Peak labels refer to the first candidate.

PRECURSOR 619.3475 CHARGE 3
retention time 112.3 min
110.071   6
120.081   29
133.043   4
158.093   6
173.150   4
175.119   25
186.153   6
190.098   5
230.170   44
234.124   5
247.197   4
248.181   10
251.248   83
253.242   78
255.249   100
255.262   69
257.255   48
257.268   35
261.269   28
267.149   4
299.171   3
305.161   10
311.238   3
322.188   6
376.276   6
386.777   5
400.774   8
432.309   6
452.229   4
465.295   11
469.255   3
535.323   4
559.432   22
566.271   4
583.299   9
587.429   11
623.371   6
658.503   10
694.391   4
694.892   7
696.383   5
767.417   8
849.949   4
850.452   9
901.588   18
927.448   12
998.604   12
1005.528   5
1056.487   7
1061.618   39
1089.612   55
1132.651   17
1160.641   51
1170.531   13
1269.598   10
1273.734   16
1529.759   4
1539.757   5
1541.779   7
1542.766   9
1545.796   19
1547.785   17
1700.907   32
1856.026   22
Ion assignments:
m/z 120.081: immonium F
m/z 133.043: immonium C(cam)
m/z 158.093: y1-NH3
m/z 175.119: y1
m/z 230.170: cleaved tag
m/z 299.171: internal-ALN
m/z 305.161: y2-NH3
m/z 322.188: y2
m/z 400.774: b3^2
m/z 452.229: y3-NH3
m/z 465.295: b4^2
m/z 469.255: y3
m/z 559.432: a1
m/z 566.271: y4-NH3
m/z 583.299: y4
m/z 587.429: b1
m/z 658.503: a2
m/z 694.391: b8^2
m/z 696.383: y5
m/z 767.417: y6
m/z 927.448: y7
m/z 1056.487: y8
m/z 1061.618: a5
m/z 1089.612: b5
m/z 1132.651: a6
m/z 1160.641: b6
m/z 1170.531: y9
m/z 1269.598: y10
m/z 1273.734: b7
m/z 1856.026: parent
Candidates: {"[+229.1629]-K[+229.1629]VNEC[+57.0215]ALNFFR": "very high"}
Theoretical neutral mass: 1855.0180 Da
Precursor error: +1.4 ppm
Cleavages seen: 10 of 10
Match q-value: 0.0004
Protein match: NADH dehydrogenase [ubiquinone] 1 alpha subcomplex subunit 8 (A0A3Q2CWZ3)
Location: 62-72
Neutral mass: 1855.021 Da
Residues whose order the peaks leave open: none

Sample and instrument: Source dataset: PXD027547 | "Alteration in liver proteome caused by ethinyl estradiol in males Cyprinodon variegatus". The sample originates from Cyprinodon variegatus. Experimental condition: run type: fraction series; material: liver; sex: male; TMT mix: 5 ethinyl estradiol 100 ng/L pools and 5 solvent control (DMSO) pools; time: 7 days exposure. Proteolysis was carried out with trypsin. The measurements were made on LTQ Orbitrap Elite.